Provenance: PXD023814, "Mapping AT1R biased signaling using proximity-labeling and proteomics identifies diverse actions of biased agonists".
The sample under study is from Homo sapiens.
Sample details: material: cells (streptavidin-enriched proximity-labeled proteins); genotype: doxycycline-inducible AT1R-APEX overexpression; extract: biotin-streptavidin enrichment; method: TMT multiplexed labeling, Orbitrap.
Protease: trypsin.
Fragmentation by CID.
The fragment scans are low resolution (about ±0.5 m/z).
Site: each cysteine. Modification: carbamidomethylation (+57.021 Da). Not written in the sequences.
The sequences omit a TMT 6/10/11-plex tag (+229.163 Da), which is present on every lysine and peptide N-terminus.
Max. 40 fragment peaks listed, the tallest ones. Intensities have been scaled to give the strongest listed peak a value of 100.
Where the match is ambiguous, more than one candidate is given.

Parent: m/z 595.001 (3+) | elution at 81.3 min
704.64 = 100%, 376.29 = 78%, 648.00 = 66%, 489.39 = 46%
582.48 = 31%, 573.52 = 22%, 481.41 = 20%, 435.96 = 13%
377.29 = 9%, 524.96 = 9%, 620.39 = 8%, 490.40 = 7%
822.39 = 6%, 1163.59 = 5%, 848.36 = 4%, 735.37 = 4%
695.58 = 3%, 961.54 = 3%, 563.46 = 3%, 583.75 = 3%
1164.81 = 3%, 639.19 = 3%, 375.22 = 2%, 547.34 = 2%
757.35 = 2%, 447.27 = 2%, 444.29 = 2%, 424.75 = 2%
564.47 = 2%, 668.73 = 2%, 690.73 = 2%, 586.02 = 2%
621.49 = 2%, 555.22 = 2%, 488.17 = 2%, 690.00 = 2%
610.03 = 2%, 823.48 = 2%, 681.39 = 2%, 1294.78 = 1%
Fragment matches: 376.29 [y1 +K], 489.39 [y2 +I], 620.39 [y3 +M], 735.37 [y4 +D], 822.39 [y5 +S], 444.29 [b2 +IT], 848.36 [b5 +FPC], 424.75 [b5(2+)], 961.54 [b6 +I], 481.41 [b6(2+)], 524.96 [b7(2+) +S], 1163.59 [b8 +D], 582.48 [b8(2+)], 648.00 [b9(2+) +M], 704.64 [b10(2+) +I], 573.52 [b8-H2O(2+)], 695.58 [b10-H2O(2+)], 563.46 [a3], 377.29 [y1 13C], 490.40 [y2 13C], 621.49 [y3 13C], 823.48 [y5 13C]
Call: ITFPCISDMIK [99%]
Calculated monoisotopic mass: 1781.9825 Da | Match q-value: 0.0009 | Taxon: Homo sapiens | Stretches of unproven order: I1-T2, F3-C5